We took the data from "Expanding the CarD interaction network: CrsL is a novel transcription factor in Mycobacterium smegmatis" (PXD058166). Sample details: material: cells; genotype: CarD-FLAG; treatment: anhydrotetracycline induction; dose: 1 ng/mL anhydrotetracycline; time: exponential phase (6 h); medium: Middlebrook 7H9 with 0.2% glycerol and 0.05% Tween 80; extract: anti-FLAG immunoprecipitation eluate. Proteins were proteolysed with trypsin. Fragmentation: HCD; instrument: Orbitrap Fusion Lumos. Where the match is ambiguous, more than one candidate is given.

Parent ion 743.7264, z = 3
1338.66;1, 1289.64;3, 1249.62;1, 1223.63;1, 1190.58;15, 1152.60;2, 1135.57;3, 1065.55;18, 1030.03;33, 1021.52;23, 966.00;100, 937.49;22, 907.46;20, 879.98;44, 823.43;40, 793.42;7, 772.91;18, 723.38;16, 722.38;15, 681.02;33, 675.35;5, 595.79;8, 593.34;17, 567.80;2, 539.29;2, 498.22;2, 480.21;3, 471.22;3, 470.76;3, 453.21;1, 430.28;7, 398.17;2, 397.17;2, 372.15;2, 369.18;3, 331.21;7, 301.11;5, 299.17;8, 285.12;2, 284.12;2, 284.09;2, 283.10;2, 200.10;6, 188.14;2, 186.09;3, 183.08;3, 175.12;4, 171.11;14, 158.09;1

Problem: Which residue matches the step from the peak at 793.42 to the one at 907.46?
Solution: Observed difference: 114.04. Matching residue: asparagine (N). Residue mass: 114.04.

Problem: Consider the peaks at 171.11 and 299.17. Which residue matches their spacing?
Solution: Spacing 128.06 -> glutamine (Q), residue mass 128.06.

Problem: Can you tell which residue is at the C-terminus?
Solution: R, that is, arginine.

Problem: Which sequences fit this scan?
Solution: VAQGDLTVRVPADNAEYVGVR
How sure: 99%
Competing matches: none in contention

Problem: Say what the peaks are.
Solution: 175.12 is y1, 331.21 is y3, 430.28 is y4, 593.34 is y5, 722.38 is y6, 793.42 is y7, 907.46 is y8, 1190.58 is y11, 595.79 is y11^2+, 1289.64 is y12, 723.38 is y13^2+, 772.91 is y14^2+, 823.43 is y15^2+, 879.98 is y16^2+, 937.49 is y17^2+, 966.00 is y18^2+, 1030.03 is y19^2+, 1065.55 is y20^2+, 171.11 is b2, 299.17 is b3, 471.22 is b5, 470.76 is b9^2+, 158.09 is y1-NH3, 1021.52 is y19-NH3^2+, 453.21 is b5-H2O, 186.09 is internal QG, 200.10 is internal AQ, 284.12 is internal PAD, 301.11 is internal QGD, 372.15 is internal AQGD, 398.17 is internal PADN

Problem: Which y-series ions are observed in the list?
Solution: y1, y3, y4, y5, y6, y7, y8, y11, y12, y13, y14, y15, y16, y17, y18, y19 and y20.